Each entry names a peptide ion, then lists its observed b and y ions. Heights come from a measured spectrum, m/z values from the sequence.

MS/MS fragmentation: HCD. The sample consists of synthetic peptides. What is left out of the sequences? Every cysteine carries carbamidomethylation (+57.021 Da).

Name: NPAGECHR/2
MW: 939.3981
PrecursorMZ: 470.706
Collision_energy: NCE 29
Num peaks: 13
175.119 14 y1
212.103 25 b2
283.140 9 b3
312.178 5 y2
329.640 5 y5 2+
340.162 1 b4
365.158 17 y6 2+
413.685 74 y7 2+
472.209 13 y3
601.251 8 y4
658.273 100 y5
729.310 41 y6
826.362 4 y7

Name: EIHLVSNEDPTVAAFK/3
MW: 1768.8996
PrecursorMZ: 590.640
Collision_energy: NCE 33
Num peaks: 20
147.113 20 y1
183.113 3 y3 2+
243.134 2 b2
294.181 16 y2
365.218 15 y3
367.216 71 y7 2+
380.193 43 b3
436.255 27 y4
461.735 3 b8 2+
493.277 39 b4
535.324 27 y5
592.345 28 b5
636.372 27 y6
679.377 9 b6
733.424 100 y7
793.420 10 b7
848.451 20 y8
922.463 10 b8
977.494 3 y9
1037.490 12 b9

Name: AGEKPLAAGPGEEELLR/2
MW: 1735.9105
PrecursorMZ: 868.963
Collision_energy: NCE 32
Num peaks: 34
129.066 4 b2
175.119 7 y1
258.108 7 b3
288.203 2 y2
386.203 7 b4
401.287 4 y3
471.748 1 y8 2+
483.256 4 b5
500.259 1 y9 2+
530.330 5 y4
571.296 1 y11 2+
596.340 7 b6
627.838 1 y12 2+
659.372 5 y5
667.377 9 b7
676.364 9 y13 2+
738.414 8 b8
740.412 11 y14 2+
788.415 1 y6
795.436 3 b9
804.933 1 y15 2+
833.444 1 y16 2+
845.436 2 y7
942.489 17 y8
999.511 39 y9
1070.548 36 y10
1078.553 1 b12
1141.585 27 y11
1207.595 1 b13
1254.669 9 y12
1336.638 1 b14
1351.722 100 y13
1449.722 1 b15
1562.806 1 b16

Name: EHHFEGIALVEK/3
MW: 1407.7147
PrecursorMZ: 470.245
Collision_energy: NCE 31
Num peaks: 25
147.113 35 y1
244.658 5 y4 2+
267.109 12 b2
276.155 37 y2
280.176 4 y5 2+
340.643 8 b5 2+
369.154 11 b6 2+
375.224 56 y3
404.168 34 b3
425.696 14 b7 2+
461.214 18 b8 2+
488.308 43 y4
517.756 5 b9 2+
551.236 8 b4
559.345 100 y5
571.814 7 y10 2+
640.343 5 y11 2+
672.429 8 y6
680.279 6 b5
729.451 29 y7
737.300 34 b6
850.384 11 b7
858.493 5 y8
921.421 16 b8
1034.505 5 b9

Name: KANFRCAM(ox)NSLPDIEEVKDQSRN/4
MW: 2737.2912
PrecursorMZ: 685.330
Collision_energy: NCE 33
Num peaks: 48
133.061 10 y1
200.139 7 b2
289.162 3 y2
309.180 2 b5 2+
314.182 3 b3
374.191 37 y6 2+
376.194 13 y3
389.195 2 b6 2+
399.515 1 b10 3+
423.725 27 y7 2+
424.713 6 b7 2+
437.210 3 b11 3+
461.251 2 b4
477.235 11 y12 3+
488.246 11 y8 2+
498.231 8 b8 2+
504.252 49 y4
552.768 18 y9 2+
555.253 9 b9 2+
598.769 28 b10 2+
609.310 43 y10 2+
619.279 93 y5
655.311 43 b11 2+
666.823 10 y11 2+
707.347 12 b18 3+
715.350 100 y12 2+
747.374 65 y6
761.350 49 b13 2+
771.892 9 y13 2+
777.382 4 b6
788.375 3 b20 3+
809.046 3 y20 3+
815.408 4 y14 2+
817.893 11 b14 2+
846.443 29 y7
847.060 9 y21 3+
848.420 4 b7
870.739 9 y22 3+
872.429 3 y15 2+
882.414 13 b15 2+
946.935 8 b16 2+
975.485 19 y8
995.455 2 b8
996.469 3 b17 2+
1104.528 13 y9
1217.612 3 y10
1309.614 5 b11
1429.692 4 y12

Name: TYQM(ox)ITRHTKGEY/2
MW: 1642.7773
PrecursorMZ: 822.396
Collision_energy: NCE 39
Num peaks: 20
182.081 37 y1
265.118 100 b2
311.124 2 y2
393.177 73 b3
496.240 87 y4
524.256 3 b8 2+
540.212 21 b4
552.793 4 y9 2+
597.288 27 y5
638.827 5 b10 2+
667.338 5 b11 2+
690.340 8 y11 2+
734.347 26 y6
890.448 34 y7
910.445 17 b7
991.496 77 y8
1047.504 6 b8
1104.580 56 y9
1251.615 5 y10
1379.674 5 y11

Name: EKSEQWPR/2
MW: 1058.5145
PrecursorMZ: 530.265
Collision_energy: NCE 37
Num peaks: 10
175.119 27 y1
258.145 6 b2
272.172 38 y2
345.177 3 b3
458.251 22 y3
465.743 8 y7 2+
586.310 27 y4
715.352 21 y5
802.384 100 y6
885.410 2 b7

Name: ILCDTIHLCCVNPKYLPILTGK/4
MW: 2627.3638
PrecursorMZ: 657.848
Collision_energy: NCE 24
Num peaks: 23
147.113 1 y1
204.134 1 y2
227.175 17 b2
305.182 1 y3
387.206 2 b3
418.266 1 y4
427.215 1 b7 2+
565.353 2 y10 2+
603.281 1 b5
628.403 1 y6
638.343 2 y16 3+
676.037 1 y17 3+
709.720 2 y18 3+
741.487 1 y7
748.062 8 y19 3+
750.344 1 b12 2+
801.406 100 y20 3+
831.939 2 y14 2+
839.101 34 y21 3+
888.481 2 y15 2+
904.550 1 y8
944.449 1 b15 2+
957.010 3 y16 2+

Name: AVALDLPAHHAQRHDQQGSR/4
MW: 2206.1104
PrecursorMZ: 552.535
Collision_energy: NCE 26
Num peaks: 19
171.113 17 b2
175.119 1 y1
242.150 10 b3
492.242 1 y8 2+
509.914 1 y13 3+
542.265 27 y14 3+
556.271 1 y9 2+
575.290 2 y5
579.960 22 y15 3+
618.302 31 y16 3+
655.997 31 y17 3+
660.319 5 y11 2+
679.676 100 y18 3+
712.698 2 y19 3+
728.849 3 y12 2+
764.367 2 y13 2+
812.894 19 y14 2+
869.436 2 y15 2+
926.949 6 y16 2+

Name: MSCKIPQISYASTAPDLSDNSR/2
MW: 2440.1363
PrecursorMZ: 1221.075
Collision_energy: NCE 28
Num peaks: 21
175.119 5 y1
376.194 10 y3
379.110 11 b3
507.205 31 b4
578.253 4 y5
620.289 100 b5
691.337 9 y6
845.401 6 b7
903.417 24 y8
911.434 4 y17 2+
958.485 14 b8
974.454 9 y9
1075.501 7 y10
1112.039 5 y20 2+
1162.533 8 y11
1208.580 5 b10
1233.571 8 y12
1396.634 5 y13
1483.666 22 y14
1538.734 5 b14
1821.861 69 y17

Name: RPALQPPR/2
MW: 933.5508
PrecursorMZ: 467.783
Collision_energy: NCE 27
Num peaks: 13
175.119 13 y1
254.161 3 b2
283.674 6 b5 2+
332.200 4 b6 2+
369.224 12 y3
389.732 20 y7 2+
497.283 4 y4
566.341 59 b5
610.367 3 y5
663.394 3 b6
681.404 7 y6
760.446 6 b7
778.457 100 y7

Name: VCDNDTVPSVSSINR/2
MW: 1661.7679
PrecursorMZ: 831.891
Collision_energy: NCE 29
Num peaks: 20
175.119 2 y1
260.106 7 b2
289.162 2 y2
375.133 3 b3
402.246 1 y3
430.235 1 y8 2+
489.176 1 b4
489.278 2 y4
576.310 8 y5
604.203 3 b5
675.378 2 y6
705.251 4 b6
762.410 3 y7
804.319 2 b7
859.463 100 y8
958.532 10 y9
1059.579 9 y10
1174.606 4 y11
1288.649 4 y12
1403.676 9 y13

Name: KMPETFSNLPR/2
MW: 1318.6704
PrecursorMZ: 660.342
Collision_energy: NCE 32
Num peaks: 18
175.119 4 y1
260.143 11 b2
272.172 8 y2
294.147 1 b5 2+
357.195 1 b3
385.256 2 y3
486.238 1 b4
499.299 3 y4
530.775 56 y9 2+
586.331 10 y5
596.295 8 y10 2+
733.399 13 y6
834.447 34 y7
963.489 14 y8
1048.513 1 b9
1060.542 100 y9
1145.566 1 b10
1191.583 11 y10

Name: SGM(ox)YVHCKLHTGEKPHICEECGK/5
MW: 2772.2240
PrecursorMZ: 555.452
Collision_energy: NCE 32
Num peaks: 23
145.061 70 b2
147.113 27 y1
204.134 31 y2
247.107 13 y4 2+
292.096 35 b3
364.165 41 y3
448.186 38 y7 2+
493.208 27 y4
515.566 25 y13 3+
561.252 44 y14 3+
565.242 31 y9 2+
629.289 20 y10 2+
694.989 50 y17 3+
722.321 59 y12 2+
740.675 99 y18 3+
772.845 75 y13 2+
773.698 30 y19 3+
782.281 100 y6
828.052 29 y20 3+
841.375 35 y14 2+
895.365 42 y7
897.917 20 y15 2+
1129.476 40 y9